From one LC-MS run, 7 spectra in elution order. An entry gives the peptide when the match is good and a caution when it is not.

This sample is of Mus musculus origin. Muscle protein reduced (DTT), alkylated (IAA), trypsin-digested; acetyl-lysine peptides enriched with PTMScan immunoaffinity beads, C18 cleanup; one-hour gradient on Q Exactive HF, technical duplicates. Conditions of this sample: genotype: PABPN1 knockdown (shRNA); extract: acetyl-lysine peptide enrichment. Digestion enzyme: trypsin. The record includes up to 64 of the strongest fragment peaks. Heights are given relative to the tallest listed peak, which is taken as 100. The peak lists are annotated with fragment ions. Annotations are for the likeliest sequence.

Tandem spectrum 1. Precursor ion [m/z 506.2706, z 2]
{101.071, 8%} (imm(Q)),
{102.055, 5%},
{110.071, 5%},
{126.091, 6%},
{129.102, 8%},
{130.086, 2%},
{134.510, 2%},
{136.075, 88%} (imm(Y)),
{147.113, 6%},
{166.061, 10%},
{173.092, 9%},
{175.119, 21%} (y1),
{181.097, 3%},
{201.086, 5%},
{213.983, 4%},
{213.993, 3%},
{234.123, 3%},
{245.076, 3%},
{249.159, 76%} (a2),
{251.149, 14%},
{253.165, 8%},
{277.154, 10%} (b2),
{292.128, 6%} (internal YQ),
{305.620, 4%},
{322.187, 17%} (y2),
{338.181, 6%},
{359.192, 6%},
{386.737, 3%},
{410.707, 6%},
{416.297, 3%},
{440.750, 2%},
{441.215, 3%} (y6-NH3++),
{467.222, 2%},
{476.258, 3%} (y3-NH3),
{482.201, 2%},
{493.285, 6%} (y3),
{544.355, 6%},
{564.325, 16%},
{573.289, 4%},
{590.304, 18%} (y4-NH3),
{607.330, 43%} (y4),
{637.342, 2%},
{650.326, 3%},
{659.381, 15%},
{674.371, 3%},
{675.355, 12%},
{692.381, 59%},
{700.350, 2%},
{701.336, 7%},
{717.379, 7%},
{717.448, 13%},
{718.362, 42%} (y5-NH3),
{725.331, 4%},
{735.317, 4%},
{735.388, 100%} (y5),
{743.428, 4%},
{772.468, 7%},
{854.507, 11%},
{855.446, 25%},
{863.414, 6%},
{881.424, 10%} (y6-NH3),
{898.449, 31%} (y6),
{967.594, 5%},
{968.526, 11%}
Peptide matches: {"LYQNK(+43.01)FR": "90%"}
Intensity explained: 58% | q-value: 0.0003

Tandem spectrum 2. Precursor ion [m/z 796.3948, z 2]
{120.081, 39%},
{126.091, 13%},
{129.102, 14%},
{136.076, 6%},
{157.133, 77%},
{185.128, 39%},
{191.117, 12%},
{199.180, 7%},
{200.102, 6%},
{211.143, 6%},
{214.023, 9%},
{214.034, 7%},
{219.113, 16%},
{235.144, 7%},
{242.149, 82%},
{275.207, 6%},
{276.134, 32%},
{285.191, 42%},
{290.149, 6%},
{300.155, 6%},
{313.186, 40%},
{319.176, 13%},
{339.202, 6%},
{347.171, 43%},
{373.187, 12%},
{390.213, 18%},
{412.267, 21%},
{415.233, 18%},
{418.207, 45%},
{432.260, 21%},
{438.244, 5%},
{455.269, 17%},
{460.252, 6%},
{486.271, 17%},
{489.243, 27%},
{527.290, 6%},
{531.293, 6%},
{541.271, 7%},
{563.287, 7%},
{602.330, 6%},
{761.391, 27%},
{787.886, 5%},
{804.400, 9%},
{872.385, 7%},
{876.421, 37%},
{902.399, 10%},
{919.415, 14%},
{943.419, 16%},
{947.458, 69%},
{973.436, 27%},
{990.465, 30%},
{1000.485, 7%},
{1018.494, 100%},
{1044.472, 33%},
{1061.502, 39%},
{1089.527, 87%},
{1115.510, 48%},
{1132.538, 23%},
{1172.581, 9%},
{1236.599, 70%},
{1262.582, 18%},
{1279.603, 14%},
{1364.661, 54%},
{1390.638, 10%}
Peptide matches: unassigned

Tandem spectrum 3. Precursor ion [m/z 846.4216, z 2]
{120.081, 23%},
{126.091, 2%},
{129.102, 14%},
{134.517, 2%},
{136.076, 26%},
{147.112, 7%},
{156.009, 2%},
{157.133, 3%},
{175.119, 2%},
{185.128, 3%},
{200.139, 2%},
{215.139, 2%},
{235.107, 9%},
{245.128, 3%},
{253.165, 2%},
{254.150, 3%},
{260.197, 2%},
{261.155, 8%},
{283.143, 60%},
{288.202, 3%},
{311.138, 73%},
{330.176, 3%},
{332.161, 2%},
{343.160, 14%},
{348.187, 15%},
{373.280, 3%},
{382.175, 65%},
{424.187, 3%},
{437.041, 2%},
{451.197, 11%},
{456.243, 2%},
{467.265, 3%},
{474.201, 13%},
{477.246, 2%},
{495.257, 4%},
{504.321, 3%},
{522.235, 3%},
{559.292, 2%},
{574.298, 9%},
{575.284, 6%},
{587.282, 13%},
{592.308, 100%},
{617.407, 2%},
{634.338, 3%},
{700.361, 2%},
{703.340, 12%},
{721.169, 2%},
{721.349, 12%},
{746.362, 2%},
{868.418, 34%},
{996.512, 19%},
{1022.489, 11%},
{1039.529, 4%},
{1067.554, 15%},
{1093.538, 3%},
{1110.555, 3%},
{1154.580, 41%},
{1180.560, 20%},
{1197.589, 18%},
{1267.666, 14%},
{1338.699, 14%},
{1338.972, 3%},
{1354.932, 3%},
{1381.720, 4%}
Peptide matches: no reliable match

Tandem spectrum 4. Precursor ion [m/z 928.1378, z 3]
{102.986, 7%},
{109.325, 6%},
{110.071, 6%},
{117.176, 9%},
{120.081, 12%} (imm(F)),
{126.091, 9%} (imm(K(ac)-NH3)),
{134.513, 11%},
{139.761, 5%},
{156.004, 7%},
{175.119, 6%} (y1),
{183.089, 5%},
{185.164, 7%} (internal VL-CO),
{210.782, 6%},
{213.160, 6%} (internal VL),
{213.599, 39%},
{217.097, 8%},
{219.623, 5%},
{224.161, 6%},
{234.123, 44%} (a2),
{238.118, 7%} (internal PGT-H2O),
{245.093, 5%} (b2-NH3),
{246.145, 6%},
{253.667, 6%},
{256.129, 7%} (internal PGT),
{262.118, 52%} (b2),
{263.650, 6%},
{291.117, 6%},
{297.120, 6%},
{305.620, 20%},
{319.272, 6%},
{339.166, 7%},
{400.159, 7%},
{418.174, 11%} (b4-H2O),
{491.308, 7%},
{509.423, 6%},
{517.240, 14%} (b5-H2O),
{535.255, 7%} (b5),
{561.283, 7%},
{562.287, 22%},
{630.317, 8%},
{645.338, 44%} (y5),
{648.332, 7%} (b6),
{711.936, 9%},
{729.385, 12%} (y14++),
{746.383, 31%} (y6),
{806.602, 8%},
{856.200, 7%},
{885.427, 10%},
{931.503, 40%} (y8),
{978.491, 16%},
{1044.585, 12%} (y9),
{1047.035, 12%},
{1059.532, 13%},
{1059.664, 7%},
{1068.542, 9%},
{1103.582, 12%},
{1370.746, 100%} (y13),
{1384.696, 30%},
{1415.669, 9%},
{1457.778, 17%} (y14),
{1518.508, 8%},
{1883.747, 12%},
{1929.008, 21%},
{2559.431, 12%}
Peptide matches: {"NFSSVLYK(+42.01)EDVSPGTAIGKTPEMLR picked at isotope +1": "90%"}
Intensity explained: 51% | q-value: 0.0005

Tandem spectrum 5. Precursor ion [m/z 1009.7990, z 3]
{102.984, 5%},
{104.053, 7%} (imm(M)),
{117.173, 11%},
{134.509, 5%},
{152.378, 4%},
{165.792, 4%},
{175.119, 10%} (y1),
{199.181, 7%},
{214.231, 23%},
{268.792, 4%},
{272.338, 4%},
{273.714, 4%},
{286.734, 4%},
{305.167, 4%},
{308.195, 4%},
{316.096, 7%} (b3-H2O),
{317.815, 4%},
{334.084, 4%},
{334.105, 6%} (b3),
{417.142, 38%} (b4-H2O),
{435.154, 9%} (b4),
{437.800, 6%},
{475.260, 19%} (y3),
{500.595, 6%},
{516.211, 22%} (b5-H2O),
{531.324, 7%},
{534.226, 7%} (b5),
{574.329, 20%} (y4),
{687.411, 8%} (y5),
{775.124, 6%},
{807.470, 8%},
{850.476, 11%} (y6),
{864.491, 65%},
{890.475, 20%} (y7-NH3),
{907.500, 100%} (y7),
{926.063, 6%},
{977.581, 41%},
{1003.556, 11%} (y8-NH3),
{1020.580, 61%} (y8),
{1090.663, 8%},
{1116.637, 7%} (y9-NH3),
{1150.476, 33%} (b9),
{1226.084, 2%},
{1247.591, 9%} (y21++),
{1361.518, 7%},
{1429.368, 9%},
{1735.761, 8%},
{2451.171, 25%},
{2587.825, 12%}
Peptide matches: {"DSMTVC(+57.02)WNRPDSDGGSEIIGYIVEK(+43.01)R": "40%"}

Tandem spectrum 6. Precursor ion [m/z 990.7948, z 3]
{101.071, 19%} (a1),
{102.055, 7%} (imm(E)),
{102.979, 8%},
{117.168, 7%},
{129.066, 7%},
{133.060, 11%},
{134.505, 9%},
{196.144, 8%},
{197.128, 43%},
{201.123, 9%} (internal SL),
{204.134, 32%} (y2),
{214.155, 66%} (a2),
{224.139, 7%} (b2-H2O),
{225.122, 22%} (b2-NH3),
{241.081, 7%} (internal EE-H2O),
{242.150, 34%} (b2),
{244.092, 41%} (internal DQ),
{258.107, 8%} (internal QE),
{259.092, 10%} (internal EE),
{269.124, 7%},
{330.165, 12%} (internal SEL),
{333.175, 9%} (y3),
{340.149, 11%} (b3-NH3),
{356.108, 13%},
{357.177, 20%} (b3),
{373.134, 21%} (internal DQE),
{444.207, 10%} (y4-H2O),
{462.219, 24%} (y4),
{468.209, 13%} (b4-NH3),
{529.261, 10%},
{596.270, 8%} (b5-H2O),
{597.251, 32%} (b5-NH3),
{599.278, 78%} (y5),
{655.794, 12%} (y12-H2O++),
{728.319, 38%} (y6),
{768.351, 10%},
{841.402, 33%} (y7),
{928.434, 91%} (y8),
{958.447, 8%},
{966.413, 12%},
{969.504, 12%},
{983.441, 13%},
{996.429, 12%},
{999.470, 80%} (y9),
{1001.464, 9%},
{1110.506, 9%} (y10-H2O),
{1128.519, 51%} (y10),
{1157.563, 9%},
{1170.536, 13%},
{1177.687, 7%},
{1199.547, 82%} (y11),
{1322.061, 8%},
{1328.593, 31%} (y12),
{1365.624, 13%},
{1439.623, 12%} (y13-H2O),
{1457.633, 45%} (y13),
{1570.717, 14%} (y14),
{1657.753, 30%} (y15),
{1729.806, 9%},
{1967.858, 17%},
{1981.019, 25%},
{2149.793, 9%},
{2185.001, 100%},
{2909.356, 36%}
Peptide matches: {"QIDQEK(+42.01)SELQASLEEAEASLEHEEGK picked at isotope +1": "85%", "QIDQEK(+42.01)SELQ(+0.98)ASLEEAEASLEHEEGK": "10%"}
Intensity explained: 70% | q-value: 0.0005

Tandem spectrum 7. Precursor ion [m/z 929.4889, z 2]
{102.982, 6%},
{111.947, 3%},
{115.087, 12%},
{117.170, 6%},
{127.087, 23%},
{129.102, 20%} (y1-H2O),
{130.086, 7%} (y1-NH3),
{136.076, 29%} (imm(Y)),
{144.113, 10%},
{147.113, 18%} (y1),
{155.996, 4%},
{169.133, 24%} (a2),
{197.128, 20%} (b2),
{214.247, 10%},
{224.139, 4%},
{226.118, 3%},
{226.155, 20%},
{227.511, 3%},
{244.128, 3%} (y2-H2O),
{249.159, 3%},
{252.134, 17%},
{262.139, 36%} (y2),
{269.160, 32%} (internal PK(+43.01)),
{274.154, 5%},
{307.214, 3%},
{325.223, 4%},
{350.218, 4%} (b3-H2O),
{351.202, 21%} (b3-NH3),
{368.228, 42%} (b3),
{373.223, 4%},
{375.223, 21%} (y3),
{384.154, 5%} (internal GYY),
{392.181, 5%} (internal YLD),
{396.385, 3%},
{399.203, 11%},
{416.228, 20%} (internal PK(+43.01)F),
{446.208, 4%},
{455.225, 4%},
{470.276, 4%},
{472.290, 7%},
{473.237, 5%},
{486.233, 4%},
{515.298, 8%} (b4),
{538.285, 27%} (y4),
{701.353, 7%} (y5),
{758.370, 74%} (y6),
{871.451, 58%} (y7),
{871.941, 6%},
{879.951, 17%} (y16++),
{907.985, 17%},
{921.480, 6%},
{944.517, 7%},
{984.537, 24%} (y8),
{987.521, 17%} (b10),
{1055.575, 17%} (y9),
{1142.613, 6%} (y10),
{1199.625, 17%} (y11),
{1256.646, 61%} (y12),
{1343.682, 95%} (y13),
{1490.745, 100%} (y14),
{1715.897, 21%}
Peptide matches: {"VPK(+43.01)FSGGSAIIGYYLDK": "90%"}
Intensity explained: 78%